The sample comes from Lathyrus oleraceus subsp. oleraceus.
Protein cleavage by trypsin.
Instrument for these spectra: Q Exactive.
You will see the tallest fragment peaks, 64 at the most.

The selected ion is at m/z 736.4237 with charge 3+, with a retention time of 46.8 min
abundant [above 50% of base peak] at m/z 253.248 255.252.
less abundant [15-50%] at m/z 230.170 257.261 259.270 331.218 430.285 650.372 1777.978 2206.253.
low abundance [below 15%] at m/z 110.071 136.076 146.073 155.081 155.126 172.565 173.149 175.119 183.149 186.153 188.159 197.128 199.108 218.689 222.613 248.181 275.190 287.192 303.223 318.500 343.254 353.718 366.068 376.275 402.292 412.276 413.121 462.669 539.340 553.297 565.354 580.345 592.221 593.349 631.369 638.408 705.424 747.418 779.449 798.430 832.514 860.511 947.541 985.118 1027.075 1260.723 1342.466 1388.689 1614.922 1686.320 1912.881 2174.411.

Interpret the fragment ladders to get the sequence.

With a charge of 3+, the precursor at m/z 736.4237 amounts to 2206.249 Da as a neutral molecule.

The y-ion series, read from the C-terminus, with a start of 19.018 (water plus a proton):
y1 376.275: +357.257 = K(+229.16)
y2 539.340: +163.065 = Y
y3 638.408: +99.068 = V
y? 1260.723: +622.315 = a gap (residues unknown)
y? 1614.922: +354.199 = a gap (residues unknown)
y? 1777.978: +163.056 = Y
Subtract the last y ion from the whole peptide (MH+): 429.28 = a gap that may be L/I + S, or T + V, after taking off the terminal +229.16 (this step gives no order)

Stepping through the b ions from the N-terminus, beginning from a proton (1.007):
b1 331.218: +330.211 = T with the terminal +229.16
b2 430.285: +99.067 = V
b3 593.349: +163.064 = Y
b4 650.372: +57.023 = G
b5 747.418: +97.046 = P
b6 860.511: +113.093 = L/I
b7 947.541: +87.030 = S

What the steps support is [+229.1629]-TVYGPLS{622.315}VYK[+229.1629]; they leave the rest open. Each L may be isoleucine.

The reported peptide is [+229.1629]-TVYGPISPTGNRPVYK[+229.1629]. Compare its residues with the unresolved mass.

622.315 = PTGNRP (calculated 622.319)
Its calculated mass is 2206.252 Da, and the precursor gives 2206.249.

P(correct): 0.99
Fragment assignments: immonium Y 136.08, intact tag 230.17, a1 303.22, b1 331.22, y1 376.28, a2 402.29, b2-H2O 412.28, b2 430.29, y2 539.34, PISPTG internal 553.30, a3 565.35, b3 593.35, y3 638.41, b4 650.37, b5 747.42, y12++ 779.45, a6 832.51, b6 860.51, b7 947.54, y9 1260.72, y13 1614.92, y14 1777.98